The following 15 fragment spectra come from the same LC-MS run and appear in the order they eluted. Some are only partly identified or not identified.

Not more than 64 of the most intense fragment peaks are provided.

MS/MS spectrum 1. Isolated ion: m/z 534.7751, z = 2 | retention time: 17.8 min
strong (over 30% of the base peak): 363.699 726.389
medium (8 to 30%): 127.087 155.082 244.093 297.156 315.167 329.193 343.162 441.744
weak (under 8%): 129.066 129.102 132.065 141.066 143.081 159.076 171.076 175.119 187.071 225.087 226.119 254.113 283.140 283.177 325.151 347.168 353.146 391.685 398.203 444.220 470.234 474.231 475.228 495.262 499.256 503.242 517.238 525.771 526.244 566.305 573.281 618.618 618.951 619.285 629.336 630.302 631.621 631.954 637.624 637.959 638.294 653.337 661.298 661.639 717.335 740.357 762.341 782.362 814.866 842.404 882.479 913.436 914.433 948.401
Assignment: ADGVPGKDGPR 99%
Fragment matches: 175.119: y1; 329.193: y3; 444.220: y4; 629.336: y6; 726.389: y7; 363.699: y7 2+; 882.479: y9; 441.744: y9 2+; 499.256: y10 2+; 187.071: b2; 244.093: b3; 343.162: b4; 740.357: b8; 325.151: b4-H2O; 159.076: a2; 315.167: a4; 525.771: precursor-H2O 2+; 127.087: internal-PG-CO; 155.082: internal-PG; 283.177: internal-PGK; 398.203: internal-PGKD

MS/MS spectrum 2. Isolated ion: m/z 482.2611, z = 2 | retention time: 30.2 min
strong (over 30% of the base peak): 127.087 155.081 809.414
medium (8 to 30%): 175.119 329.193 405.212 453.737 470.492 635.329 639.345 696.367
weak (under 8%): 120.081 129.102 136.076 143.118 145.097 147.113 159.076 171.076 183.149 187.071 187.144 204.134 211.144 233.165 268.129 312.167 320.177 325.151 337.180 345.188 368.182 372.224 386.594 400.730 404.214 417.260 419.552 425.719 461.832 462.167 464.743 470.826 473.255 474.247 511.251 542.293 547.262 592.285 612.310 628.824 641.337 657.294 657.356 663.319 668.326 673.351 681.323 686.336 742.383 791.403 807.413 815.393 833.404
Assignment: IFRW(diox)GPR 40%
Fragment matches: 175.119: y1; 329.193: y3; 547.262: y4; 425.719: y6 2+; 417.260: b3; 635.329: b4; 312.167: y3-NH3; 686.336: y5-NH3; 833.404: y6-NH3; 233.165: a2; 473.255: precursor-H2O 2+; 120.081: F immonium

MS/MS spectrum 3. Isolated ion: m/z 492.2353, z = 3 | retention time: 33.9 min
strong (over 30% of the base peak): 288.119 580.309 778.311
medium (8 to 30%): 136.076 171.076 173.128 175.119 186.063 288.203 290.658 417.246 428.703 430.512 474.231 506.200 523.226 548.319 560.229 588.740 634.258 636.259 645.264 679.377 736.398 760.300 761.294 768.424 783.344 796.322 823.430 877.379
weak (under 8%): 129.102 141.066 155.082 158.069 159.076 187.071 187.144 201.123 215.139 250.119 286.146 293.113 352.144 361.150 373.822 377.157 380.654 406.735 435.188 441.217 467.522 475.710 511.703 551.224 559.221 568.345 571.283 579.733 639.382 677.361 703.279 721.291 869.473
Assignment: Q(deam)AGHEQSGVYELR 60%; alternatively QAGHEQ(deam)SGVYELR 35%
These differ only in where the modification sits.
Fragment matches (first sequence): 175.119: y1; 288.203: y2; 417.246: y3; 580.309: y4; 290.658: y4 2+; 679.377: y5; 736.398: y6; 823.430: y7; 796.322: b8; 377.157: b4-H2O; 506.200: b5-H2O; 634.258: b6-H2O; 721.291: b7-H2O; 361.150: b7-H2O 2+; 778.311: b8-H2O; 877.379: b9-H2O; 293.113: internal-YE; 136.076: Y immonium

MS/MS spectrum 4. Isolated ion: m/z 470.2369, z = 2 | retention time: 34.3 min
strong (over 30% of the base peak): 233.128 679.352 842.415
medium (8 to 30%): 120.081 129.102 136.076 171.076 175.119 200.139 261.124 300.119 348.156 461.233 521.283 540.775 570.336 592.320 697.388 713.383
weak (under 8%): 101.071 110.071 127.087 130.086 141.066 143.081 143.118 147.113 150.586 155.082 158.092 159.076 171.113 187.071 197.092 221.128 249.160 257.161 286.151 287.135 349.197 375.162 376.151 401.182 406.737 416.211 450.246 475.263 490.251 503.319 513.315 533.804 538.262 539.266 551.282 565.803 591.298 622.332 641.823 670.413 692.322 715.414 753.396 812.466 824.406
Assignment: PYSAAFQR 99%
Fragment matches: 175.119: y1; 450.246: y3; 521.283: y4; 592.320: y5; 679.352: y6; 842.415: y7; 261.124: b2; 348.156: b3; 158.092: y1-NH3; 286.151: y2-NH3; 824.406: y7-H2O; 401.182: b4-H2O; 233.128: a2; 461.233: precursor-H2O 2+; 141.066: internal-SA-H2O; 143.081: internal-AA; 159.076: internal-SA; 101.071: Q immonium; 120.081: F immonium; 136.076: Y immonium

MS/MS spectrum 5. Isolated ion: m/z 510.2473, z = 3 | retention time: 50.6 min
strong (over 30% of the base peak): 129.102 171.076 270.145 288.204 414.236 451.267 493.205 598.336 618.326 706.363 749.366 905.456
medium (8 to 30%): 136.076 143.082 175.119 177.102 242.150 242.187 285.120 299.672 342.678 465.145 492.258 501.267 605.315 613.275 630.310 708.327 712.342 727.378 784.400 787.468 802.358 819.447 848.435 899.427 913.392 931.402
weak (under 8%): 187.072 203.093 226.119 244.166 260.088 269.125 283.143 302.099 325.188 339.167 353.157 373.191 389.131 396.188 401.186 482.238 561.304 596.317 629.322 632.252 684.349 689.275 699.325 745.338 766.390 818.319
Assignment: IKSGN(deam)EN(deam)GEFYLR 95%
Fragment matches: 175.119: y1; 288.204: y2; 451.267: y3; 598.336: y4; 299.672: y4 2+; 727.378: y5; 784.400: y6; 899.427: y7; 708.327: y12 2+; 242.187: b2; 501.267: b5; 630.310: b6; 745.338: b7; 802.358: b8; 931.402: b9; 766.390: y6-H2O; 699.325: y12-H2O 2+; 913.392: b9-H2O; 260.088: internal-SGN(deam); 302.099: internal-GN(deam)E; 389.131: internal-SGN(deam)E; 136.076: Y immonium

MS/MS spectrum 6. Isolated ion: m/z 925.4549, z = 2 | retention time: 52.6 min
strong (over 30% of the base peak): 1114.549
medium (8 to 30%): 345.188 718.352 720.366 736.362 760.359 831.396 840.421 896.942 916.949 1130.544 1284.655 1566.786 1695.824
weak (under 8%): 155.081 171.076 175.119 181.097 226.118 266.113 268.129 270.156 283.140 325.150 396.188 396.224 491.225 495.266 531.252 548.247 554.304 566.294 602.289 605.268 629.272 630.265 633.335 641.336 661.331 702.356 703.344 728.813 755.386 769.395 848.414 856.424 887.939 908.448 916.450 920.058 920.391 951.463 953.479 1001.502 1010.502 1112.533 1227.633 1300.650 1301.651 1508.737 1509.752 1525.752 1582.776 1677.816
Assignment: GPP(ox)GP(ox)QGLP(ox)GLAGTAGEP(ox)GR 75%
Fragment matches: 175.119: y1; 345.188: y3; 531.252: y5; 602.289: y6; 760.359: y8; 831.396: y9; 1001.502: y11; 1114.549: y12; 1227.633: y13; 1284.655: y14; 1525.752: y16; 1582.776: y17; 1695.824: y18; 848.414: y18 2+; 896.942: y19 2+; 155.081: b2; 268.129: b3; 325.150: b4; 736.362: b8; 1508.737: y16-NH3; 1677.816: y18-H2O; 887.939: y19-H2O 2+; 548.247: b6-H2O; 605.268: b7-H2O; 718.352: b8-H2O; 1130.544: b13-NH3; 1301.651: b15-H2O; 916.450: precursor-H2O 2+; 916.949: precursor-NH3 2+; 171.076: internal-P(ox)G; 1509.752: y16-NH3 iso1

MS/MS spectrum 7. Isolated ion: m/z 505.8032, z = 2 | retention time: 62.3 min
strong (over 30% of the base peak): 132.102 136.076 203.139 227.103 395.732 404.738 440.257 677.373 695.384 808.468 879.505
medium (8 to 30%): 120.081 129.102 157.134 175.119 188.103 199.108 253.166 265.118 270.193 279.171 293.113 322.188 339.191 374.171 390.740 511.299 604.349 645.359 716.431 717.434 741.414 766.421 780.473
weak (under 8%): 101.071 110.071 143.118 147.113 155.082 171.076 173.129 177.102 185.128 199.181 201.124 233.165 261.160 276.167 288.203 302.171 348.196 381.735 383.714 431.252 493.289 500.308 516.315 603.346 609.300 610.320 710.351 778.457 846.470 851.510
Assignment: LRPGSPSLAL 98%
Fragment matches: 132.102: y1; 203.139: y2; 500.308: y5; 741.414: y8; 270.193: b2; 511.299: b5; 695.384: b7; 348.196: b7 2+; 808.468: b8; 404.738: b8 2+; 879.505: b9; 440.257: b9 2+; 185.128: y2-H2O; 253.166: b2-NH3; 493.289: b5-H2O; 677.373: b7-H2O; 339.191: b7-H2O 2+; 395.732: b8-H2O 2+; 431.252: b9-H2O 2+; 780.473: a8; 851.510: a9; 155.082: internal-PG; 173.129: internal-SL-CO; 201.124: internal-SL

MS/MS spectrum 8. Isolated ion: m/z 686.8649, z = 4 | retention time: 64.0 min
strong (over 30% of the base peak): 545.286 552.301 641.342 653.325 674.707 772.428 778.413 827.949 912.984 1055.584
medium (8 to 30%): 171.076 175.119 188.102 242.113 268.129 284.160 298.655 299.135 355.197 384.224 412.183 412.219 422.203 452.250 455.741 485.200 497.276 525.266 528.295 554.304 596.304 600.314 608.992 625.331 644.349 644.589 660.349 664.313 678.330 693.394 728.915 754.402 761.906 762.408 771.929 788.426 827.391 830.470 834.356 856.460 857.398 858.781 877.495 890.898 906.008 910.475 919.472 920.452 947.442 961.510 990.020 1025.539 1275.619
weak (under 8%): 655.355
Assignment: GLP(ox)GAP(ox)GIAGPP(ox)GPP(ox)GFGKP(ox)GLP(ox)GLKGER 35%
Fragment matches: 175.119: y1; 772.428: y7; 1055.584: y10; 528.295: y10 2+; 827.949: y16 2+; 552.301: y16 3+; 856.460: y17 2+; 912.984: y18 2+; 608.992: y18 3+; 961.510: y19 2+; 641.342: y19 3+; 990.020: y20 2+; 660.349: y20 3+; 1025.539: y21 2+; 778.413: y24 3+; 858.781: y27 3+; 284.160: b3; 412.219: b5; 525.266: b6; 384.224: a5; 171.076: internal-P(ox)G; 242.113: internal-P(ox)GA; 268.129: internal-GPP(ox); 299.135: internal-GAP(ox)G; 355.197: internal-LP(ox)GA; 412.183: internal-P(ox)GAP(ox)G; 600.314: internal-PP(ox)GFGK

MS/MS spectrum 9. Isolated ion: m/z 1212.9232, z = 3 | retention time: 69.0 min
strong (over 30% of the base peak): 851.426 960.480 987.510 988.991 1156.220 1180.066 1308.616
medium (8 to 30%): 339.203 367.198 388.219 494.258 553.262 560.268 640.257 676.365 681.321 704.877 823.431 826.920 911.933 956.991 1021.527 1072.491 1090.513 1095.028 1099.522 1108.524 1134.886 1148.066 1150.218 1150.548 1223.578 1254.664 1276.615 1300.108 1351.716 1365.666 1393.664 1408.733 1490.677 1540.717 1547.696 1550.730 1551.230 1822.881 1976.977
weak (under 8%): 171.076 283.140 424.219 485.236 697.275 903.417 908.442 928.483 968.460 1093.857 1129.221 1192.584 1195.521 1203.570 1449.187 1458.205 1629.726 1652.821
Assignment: unidentified

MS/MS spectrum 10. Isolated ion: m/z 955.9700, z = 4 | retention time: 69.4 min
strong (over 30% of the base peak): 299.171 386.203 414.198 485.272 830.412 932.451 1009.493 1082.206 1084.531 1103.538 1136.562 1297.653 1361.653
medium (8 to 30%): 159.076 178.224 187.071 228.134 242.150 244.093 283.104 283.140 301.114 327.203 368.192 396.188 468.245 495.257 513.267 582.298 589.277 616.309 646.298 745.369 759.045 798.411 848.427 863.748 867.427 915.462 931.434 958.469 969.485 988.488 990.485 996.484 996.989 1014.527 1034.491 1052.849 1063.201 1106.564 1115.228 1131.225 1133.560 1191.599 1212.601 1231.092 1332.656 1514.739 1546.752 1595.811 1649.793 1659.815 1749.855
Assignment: GEGGIVGP(ox)QGPP(ox)GPKGEP(ox)GLQGFP(ox)GKP(ox)GFLGEVGPP(ox)GM(ox)R 15%; alternatively GEGGIVGPQGP(ox)P(ox)GPKGEP(ox)GLQGFP(ox)GKP(ox)GFLGEVGPP(ox)GM(ox)R 15%; alternatively GEGGIVGPQGPP(ox)GP(ox)KGEP(ox)GLQGFP(ox)GKP(ox)GFLGEVGPP(ox)GM(ox)R 15%; alternatively GEGGIVGP(ox)QGPP(ox)GPKGEP(ox)GLQGFP(ox)GKP(ox)GFLGEVGP(ox)P(ox)GMR 5%
These differ only in where the modification sits.
Fragment matches (first sequence): 589.277: y5; 646.298: y6; 745.369: y7; 931.434: y9; 1361.653: y13; 932.451: y18 2+; 996.484: y19 2+; 759.045: y22 3+; 1231.092: y24 2+; 1084.531: y32 3+; 1103.538: y33 3+; 1136.562: y34 3+; 187.071: b2; 244.093: b3; 301.114: b4; 414.198: b5; 513.267: b6; 1546.752: b17; 915.462: b20 2+; 582.298: y6-CH4SO; 867.427: y9-CH4SO; 1297.653: y13-CH4SO; 1595.811: y16-CH4SO; 283.104: b4-H2O; 396.188: b5-H2O; 495.257: b6-H2O; 159.076: a2; 386.203: a5; 485.272: a6; 228.134: internal-GGI; 242.150: internal-LQ; 283.140: internal-QGP; 299.171: internal-GLQ; 327.203: internal-GGIV; 616.309: internal-P(ox)GLQGF; 996.989: y19 2+ iso1

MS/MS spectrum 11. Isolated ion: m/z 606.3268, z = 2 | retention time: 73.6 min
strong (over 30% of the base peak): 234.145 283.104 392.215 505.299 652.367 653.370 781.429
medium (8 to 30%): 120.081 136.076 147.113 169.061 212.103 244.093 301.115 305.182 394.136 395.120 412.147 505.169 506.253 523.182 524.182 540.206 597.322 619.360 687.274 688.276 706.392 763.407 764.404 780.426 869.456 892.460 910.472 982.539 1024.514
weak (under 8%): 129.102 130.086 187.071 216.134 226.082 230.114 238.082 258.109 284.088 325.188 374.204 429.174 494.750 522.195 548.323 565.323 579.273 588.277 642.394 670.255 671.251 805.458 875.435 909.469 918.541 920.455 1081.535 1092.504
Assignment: QTIYSALM(ox)IR 85%
Fragment matches: 548.323: y4; 619.360: y5; 706.392: y6; 869.456: y7; 982.539: y8; 230.114: b2; 642.394: y6-CH4SO; 805.458: y7-CH4SO; 918.541: y8-CH4SO; 212.103: b2-H2O; 325.188: b3-H2O; 597.322: precursor-H2O 2+; 136.076: Y immonium

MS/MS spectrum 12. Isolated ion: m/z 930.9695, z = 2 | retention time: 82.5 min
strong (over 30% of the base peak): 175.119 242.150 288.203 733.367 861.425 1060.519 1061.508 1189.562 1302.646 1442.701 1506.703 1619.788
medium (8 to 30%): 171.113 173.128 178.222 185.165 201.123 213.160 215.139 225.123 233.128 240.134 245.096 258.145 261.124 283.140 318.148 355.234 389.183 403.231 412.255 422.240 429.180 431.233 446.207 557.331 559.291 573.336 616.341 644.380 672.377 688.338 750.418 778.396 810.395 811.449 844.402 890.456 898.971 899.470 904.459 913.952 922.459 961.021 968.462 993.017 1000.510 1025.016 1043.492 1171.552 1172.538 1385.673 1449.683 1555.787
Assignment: LQLGM(ox)LQ(deam)QAQC(cam)GLDLR 75%; alternatively LQLGM(ox)LQQ(deam)AQC(cam)GLDLR 25%
These differ only in where the modification sits.
Fragment matches (first sequence): 175.119: y1; 288.203: y2; 403.231: y3; 573.336: y5; 733.367: y6; 861.425: y7; 1060.519: y9; 1189.562: y10; 1302.646: y11; 1449.683: y12; 1506.703: y13; 1619.788: y14; 810.395: y14 2+; 242.150: b2; 355.234: b3; 412.255: b4; 559.291: b5; 672.377: b6; 1000.510: b9; 844.402: y7-NH3; 1043.492: y9-NH3; 1171.552: y10-H2O; 1172.538: y10-NH3; 1442.701: y13-CH4SO; 1555.787: y14-CH4SO; 778.396: y14-CH4SO 2+; 225.123: b2-NH3; 644.380: a6; 898.971: precursor-CH4SO 2+; 922.459: precursor-NH3 2+; 171.113: internal-LG; 318.148: internal-LGM(ox); 431.233: internal-LGM(ox)L; 446.207: internal-QLGM(ox); 899.470: precursor-CH4SO 2+ iso1

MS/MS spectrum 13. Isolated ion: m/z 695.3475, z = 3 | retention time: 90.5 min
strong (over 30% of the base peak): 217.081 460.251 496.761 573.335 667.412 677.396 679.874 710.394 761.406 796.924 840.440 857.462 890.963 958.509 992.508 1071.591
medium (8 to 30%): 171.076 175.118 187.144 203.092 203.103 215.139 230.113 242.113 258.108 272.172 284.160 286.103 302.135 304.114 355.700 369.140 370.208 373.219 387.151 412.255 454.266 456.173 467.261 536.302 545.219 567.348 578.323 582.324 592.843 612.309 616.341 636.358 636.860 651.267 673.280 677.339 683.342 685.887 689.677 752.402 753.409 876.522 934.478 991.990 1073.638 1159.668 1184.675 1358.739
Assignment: TDSTSAYSSLLTFHLSTPR 99%
Fragment matches: 175.118: y1; 272.172: y2; 373.219: y3; 460.251: y4; 573.335: y5; 710.394: y6; 355.700: y6 2+; 857.462: y7; 958.509: y8; 1071.591: y9; 536.302: y9 2+; 1184.675: y10; 592.843: y10 2+; 636.358: y11 2+; 1358.739: y12; 679.874: y12 2+; 761.406: y13 2+; 796.924: y14 2+; 840.440: y15 2+; 890.963: y16 2+; 934.478: y17 2+; 991.990: y18 2+; 217.081: b2; 304.114: b3; 752.402: y13-H2O 2+; 286.103: b3-H2O; 387.151: b4-H2O; 545.219: b6-H2O; 689.677: precursor-NH3 3+; 187.144: internal-LT-CO; 215.139: internal-LT; 636.860: y11 2+ iso1

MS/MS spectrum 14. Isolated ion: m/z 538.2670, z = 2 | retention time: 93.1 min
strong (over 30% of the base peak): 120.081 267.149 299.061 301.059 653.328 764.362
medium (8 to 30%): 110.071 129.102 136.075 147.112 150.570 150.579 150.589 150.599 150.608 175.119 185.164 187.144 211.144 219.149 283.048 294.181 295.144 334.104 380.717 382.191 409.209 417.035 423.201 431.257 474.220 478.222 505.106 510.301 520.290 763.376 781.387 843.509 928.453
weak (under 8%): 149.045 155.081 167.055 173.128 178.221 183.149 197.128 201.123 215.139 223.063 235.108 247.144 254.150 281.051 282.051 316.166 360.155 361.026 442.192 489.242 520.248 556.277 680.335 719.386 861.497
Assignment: FFQPFDFK 99%
Fragment matches: 147.112: y1; 294.181: y2; 409.209: y3; 556.277: y4; 653.328: y5; 781.387: y6; 928.453: y7; 295.144: b2; 423.201: b3; 520.248: b4; 129.102: y1-H2O; 763.376: y6-H2O; 764.362: y6-NH3; 382.191: y6-H2O 2+; 267.149: a2; 360.155: internal-PFD; 120.081: F immonium

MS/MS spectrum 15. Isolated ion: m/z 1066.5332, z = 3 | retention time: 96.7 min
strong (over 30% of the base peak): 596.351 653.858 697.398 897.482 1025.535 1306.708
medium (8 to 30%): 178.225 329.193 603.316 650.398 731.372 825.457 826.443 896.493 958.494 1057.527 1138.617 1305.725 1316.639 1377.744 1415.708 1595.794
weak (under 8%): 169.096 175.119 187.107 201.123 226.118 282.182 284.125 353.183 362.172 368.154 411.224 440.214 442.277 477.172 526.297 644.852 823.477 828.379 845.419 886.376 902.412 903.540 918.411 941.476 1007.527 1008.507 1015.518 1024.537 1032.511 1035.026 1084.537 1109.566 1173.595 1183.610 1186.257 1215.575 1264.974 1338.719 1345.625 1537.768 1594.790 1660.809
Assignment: VFDLQQNLGSVN(deam)VSTGC(cam)APALQ(deam)AQTPGLGPR 50%; alternatively VFDLQQNLGSVN(deam)VSTGC(cam)APALQAQ(deam)TPGLGPR 45%
These differ only in where the modification sits.
Fragment matches (first sequence): 175.119: y1; 329.193: y3; 442.277: y4; 596.351: y6; 697.398: y7; 825.457: y8; 896.493: y9; 1025.535: y10; 1138.617: y11; 1306.708: y13; 653.858: y13 2+; 1377.744: y14; 1537.768: y15; 1594.790: y16; 941.476: y19 2+; 362.172: b3; 603.316: b5; 731.372: b6; 845.419: b7; 958.494: b8; 1015.518: b9; 1316.639: b12; 1415.708: b13; 1660.809: b16; 1007.527: y10-H2O; 1008.507: y10-NH3; 644.852: y13-H2O 2+; 828.379: b7-NH3; 1084.537: b10-H2O; 1183.610: b11-H2O; 169.096: internal-AP; 187.107: internal-SV; 282.182: internal-PAL; 411.224: internal-PALQ(deam); 1595.794: y16 iso1

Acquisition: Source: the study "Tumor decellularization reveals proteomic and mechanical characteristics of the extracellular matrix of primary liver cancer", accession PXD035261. Sample source (organism): Homo sapiens. The sample was digested using trypsin. Spectra from Orbitrap Fusion Lumos, fragmentation method HCD.